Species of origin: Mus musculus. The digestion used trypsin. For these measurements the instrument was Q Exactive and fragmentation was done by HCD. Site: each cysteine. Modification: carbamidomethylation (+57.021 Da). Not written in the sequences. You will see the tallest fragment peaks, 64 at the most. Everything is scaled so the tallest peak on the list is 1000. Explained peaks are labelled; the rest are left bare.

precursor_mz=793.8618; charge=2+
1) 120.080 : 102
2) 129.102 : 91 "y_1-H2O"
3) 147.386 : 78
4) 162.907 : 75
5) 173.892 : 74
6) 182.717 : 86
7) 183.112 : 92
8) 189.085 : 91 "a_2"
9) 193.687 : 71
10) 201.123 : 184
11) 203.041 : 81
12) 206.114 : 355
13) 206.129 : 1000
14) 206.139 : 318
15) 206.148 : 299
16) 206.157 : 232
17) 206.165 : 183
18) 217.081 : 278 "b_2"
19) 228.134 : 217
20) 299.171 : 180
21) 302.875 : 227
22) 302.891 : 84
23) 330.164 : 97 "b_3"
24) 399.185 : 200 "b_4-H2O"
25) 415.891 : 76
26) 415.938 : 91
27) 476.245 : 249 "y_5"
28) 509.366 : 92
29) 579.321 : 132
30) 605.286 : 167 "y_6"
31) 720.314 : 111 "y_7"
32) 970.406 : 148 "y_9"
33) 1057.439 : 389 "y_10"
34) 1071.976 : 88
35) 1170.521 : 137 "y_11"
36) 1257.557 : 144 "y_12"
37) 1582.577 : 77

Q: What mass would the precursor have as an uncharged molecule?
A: Mass (neutral) 1585.709 Da, computed as (m/z − 1.00728) × 2.

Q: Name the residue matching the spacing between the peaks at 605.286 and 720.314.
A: With a residue mass of 115.027, aspartate (D) matches the gap of 115.028.

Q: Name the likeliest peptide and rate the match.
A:
1) TDLSLSSYDEGQGSK, probability 99%